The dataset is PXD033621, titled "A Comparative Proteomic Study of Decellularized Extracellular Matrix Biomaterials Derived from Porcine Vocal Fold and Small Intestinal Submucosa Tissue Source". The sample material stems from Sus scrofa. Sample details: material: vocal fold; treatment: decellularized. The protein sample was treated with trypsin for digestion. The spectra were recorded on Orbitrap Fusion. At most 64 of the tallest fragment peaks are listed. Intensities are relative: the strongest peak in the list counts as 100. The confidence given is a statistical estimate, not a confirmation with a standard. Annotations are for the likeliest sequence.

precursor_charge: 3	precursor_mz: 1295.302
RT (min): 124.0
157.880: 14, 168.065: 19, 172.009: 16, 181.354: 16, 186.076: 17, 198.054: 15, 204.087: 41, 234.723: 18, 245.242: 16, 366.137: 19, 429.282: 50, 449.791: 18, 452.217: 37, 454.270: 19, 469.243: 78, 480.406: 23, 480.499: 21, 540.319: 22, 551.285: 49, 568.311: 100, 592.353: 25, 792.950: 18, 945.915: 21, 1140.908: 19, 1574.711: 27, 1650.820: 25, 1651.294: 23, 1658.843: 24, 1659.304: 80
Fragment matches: y4 = 429.282, y5 = 592.353, y13 = 1574.711, b5 = 469.243, b6 = 568.311, b5-NH3 = 452.217, b6-NH3 = 551.285, a6 = 540.319, internal-PSGLV = 454.270
Leading candidate: NPSGLVPVLENSQGQLIYESAITC[+58.0055]EYLDEAYPGKK
Match confidence: low